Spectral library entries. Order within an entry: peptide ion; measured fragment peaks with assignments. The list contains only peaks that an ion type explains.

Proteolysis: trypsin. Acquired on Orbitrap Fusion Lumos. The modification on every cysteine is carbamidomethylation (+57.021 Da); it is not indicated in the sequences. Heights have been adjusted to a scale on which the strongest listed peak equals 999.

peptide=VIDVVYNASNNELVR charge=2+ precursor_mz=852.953
175.119	167	y1
185.165	213	a2
187.108	93	int(DV-CO)
213.160	218	b2
215.103	129	int(DV)
314.171	95	int(DVV)
328.187	597	b3
399.261	114	a4
427.257	217	b4
630.362	52	y5
744.397	96	y6
831.432	244	y7
902.470	252	y8
999.494	80	y9-NH3
1016.514	454	y9
1179.574	999	y10
1278.645	540	y11
1377.706	70	y12
1492.733	203	y13
Reliability: very strong